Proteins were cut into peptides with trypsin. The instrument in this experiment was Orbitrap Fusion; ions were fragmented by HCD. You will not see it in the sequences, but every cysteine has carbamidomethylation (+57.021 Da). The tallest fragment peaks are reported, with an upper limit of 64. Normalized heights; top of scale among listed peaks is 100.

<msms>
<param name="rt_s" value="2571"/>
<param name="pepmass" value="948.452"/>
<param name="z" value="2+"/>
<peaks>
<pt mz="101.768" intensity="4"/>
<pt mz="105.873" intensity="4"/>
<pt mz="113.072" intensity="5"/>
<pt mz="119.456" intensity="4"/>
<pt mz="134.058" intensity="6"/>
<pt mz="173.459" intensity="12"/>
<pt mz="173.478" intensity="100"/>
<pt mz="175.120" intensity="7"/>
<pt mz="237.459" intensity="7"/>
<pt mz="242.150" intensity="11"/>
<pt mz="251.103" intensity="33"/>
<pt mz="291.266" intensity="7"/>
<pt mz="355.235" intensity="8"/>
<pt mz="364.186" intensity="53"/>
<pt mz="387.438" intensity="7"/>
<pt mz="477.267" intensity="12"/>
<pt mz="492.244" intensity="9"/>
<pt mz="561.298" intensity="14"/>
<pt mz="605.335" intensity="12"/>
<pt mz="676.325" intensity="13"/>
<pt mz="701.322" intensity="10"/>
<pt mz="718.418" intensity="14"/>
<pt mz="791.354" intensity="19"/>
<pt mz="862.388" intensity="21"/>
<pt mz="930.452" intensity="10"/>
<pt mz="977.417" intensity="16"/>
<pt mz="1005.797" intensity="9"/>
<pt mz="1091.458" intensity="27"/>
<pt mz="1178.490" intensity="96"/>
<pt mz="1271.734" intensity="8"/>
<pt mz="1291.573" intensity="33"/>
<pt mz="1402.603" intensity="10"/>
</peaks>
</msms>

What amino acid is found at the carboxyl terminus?
R (arginine).

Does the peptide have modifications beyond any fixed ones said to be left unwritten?
Modifications to report: none.

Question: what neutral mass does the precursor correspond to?
1894.889 Da. Working: subtract the proton mass 1.00728 from the m/z, then multiply by 2.

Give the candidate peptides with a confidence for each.
SYIIQLSNDADDASVER, probability 99%

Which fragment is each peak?
y_11 = 1178.490, b_3 = 364.186, b_2 = 251.103, y_12 = 1291.573, y_10 = 1091.458, y_8 = 862.388, y_7 = 791.354, y_9 = 977.417, b_6 = 718.418, y_5 = 561.298, y_6 = 676.325, b_4 = 477.267, internal-IQ = 242.150, y_13-NH3 = 1402.603, y_13-H2O 2+ = 701.322, internal-IIQ = 355.235, y_1 = 175.120

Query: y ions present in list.
y1, y5, y6, y7, y8, y9, y10, y11 and y12.